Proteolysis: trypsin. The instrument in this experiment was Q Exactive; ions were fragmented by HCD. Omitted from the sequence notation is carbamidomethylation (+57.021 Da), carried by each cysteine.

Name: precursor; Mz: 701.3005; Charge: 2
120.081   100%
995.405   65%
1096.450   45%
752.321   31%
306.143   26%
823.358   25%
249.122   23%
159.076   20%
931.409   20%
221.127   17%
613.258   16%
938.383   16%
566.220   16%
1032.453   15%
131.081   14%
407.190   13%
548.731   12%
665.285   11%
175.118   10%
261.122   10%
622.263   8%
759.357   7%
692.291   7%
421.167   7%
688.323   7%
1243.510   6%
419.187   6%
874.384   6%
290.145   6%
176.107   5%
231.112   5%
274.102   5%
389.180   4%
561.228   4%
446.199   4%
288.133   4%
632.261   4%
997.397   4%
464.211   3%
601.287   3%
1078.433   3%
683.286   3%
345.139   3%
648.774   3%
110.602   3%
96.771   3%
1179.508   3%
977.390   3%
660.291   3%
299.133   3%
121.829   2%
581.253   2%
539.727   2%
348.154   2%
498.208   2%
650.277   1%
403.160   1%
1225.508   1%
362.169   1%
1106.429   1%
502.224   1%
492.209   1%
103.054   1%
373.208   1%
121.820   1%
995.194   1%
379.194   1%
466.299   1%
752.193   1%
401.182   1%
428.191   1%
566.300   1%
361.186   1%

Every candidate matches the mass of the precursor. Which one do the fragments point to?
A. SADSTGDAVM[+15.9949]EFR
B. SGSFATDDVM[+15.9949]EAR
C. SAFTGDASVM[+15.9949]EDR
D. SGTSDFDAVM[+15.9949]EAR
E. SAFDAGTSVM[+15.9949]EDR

Selected: C, SAFTGDASVM[+15.9949]EDR.

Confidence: confident
Explained peaks: 120.081 [imm(F)], 131.081 [a2], 159.076 [b2], 175.118 [y1], 221.127 [internal FT-28], 231.112 [internal FT-18], 249.122 [internal FT], 274.102 [internal TGD], 288.133 [b3-18], 290.145 [y2], 306.143 [b3], 345.139 [internal TGDA], 379.194 [a4], 389.180 [b4-18], 407.190 [b4], 419.187 [y3], 421.167 [internal FTGD], 446.199 [b5-18], 464.211 [b5], 498.208 [y9^2], 502.224 [y4-64], 539.727 [y10-18^2], 548.731 [y10^2], 561.228 [b6-18], 566.220 [y4], 601.287 [y5-64], 613.258 [y11-18^2], 622.263 [y11^2], 632.261 [b7-18], 648.774 [y12-18^2], 650.277 [b7], 665.285 [y5], 688.323 [y6-64], 692.291 [precursor-18^2], 752.321 [y6], 759.357 [y7-64], 823.358 [y7], 874.384 [y8-64], 931.409 [y9-64], 938.383 [y8], 977.390 [y9-18], 995.405 [y9], 1032.453 [y10-64], 1078.433 [y10-18], 1096.450 [y10], 1225.508 [y11-18], 1243.510 [y11]